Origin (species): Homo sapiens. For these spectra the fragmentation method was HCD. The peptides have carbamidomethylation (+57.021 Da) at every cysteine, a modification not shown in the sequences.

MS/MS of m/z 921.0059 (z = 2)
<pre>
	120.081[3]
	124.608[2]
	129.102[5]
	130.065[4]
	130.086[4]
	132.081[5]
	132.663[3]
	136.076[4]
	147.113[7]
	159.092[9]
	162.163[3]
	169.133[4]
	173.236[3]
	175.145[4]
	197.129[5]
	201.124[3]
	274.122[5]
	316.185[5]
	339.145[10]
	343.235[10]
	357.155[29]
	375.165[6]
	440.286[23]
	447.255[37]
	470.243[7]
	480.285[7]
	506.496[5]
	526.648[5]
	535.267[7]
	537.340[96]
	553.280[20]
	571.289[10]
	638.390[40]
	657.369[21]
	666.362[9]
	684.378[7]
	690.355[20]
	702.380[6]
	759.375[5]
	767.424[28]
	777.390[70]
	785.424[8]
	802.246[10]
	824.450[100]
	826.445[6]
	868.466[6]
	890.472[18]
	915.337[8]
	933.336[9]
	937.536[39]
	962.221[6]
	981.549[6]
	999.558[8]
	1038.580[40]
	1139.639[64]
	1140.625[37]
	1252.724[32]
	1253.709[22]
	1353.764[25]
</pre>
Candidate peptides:
* WSTLTLTTIGETPPPVK (prob. 0.99)
Formula: C85H137N19O26
Calculated mass: 1839.9982 Da
Precursor mass error: -0.5 ppm
Intensity explained: 62%
Observed mass: 1839.997 Da
Residues the ladder does not order: W1-S2, P15-V16
Ions assigned: 129.102 (y1-H2O); 130.086 (y1-NH3); 147.113 (y1); 159.092 (Imm-W); 169.133 (internal PV-CO); 197.129 (internal PV); 274.122 (b2); 316.185 (internal TLT); 343.235 (y3); 357.155 (b3-H2O); 375.165 (b3); 440.286 (y4); 470.243 (b4-H2O); 537.340 (y5); 571.289 (b5-H2O); 638.390 (y6); 684.378 (b6-H2O); 702.380 (b6); 767.424 (y7); 785.424 (b7-H2O); 824.450 (y8); 937.536 (y9); 999.558 (b9-H2O); 1038.580 (y10); 1139.639 (y11); 1252.724 (y12); 1353.764 (y13)